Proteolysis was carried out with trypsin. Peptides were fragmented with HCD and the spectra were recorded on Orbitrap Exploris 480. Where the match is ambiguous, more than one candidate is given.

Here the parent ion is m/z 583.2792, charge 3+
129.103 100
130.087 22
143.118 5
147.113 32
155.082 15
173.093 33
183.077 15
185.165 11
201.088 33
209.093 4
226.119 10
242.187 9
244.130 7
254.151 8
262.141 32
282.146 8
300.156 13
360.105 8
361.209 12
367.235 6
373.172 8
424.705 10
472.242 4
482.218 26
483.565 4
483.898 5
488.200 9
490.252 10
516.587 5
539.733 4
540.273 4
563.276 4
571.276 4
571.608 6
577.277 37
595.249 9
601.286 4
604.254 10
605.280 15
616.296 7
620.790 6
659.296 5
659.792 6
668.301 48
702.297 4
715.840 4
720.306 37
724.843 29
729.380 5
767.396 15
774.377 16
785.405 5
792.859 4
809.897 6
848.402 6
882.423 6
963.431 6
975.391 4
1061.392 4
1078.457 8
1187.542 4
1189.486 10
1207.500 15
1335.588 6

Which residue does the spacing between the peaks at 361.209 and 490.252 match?
The step is 129.043; glutamate (E) has residue mass 129.043 and matches it.

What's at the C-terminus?
K, lysine.

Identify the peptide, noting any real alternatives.
EAVIKEDDKDDEVDK
Match confidence: confident, 99%

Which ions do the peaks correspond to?
129.103 (y(1)-H2O) | 130.087 (y(1)-NH3) | 147.113 (y(1)) | 173.093 (a(2)) | 183.077 (b(2)-H2O) | 201.088 (b(2)) | 242.187 (internal IK) | 244.130 (y(2)-H2O) | 262.141 (y(2)) | 282.146 (b(3)-H2O) | 300.156 (b(3)) | 360.105 (internal EDD) | 361.209 (y(3)) | 373.172 (internal KED) | 424.705 (y(7)^2) | 472.242 (y(4)-H2O) | 482.218 (y(8)^2) | 483.565 (y(12)^3) | 483.898 (y(12)^3 isotope) | 488.200 (internal KEDD) | 490.252 (y(4)) | 516.587 (y(13)^3) | 539.733 (y(9)^2) | 563.276 (b(10)-H2O^2) | 577.277 (parent-H2O^3) | 595.249 (y(10)-H2O^2) | 604.254 (y(10)^2) | 605.280 (y(5)) | 620.790 (b(11)-H2O^2) | 659.296 (y(11)-H2O^2) | 659.792 (y(11)-NH3^2) | 668.301 (y(11)^2) | 702.297 (y(6)-H2O) | 715.840 (y(12)-H2O^2) | 720.306 (y(6)) | 724.843 (y(12)^2) | 767.396 (b(7)-H2O) | 774.377 (y(13)^2) | 785.405 (b(7)) | 809.897 (y(14)^2) | 848.402 (y(7)) | 882.423 (b(8)-H2O) | 963.431 (y(8)) | 1078.457 (y(9)) | 1189.486 (y(10)-H2O) | 1207.500 (y(10)) | 1335.588 (y(11))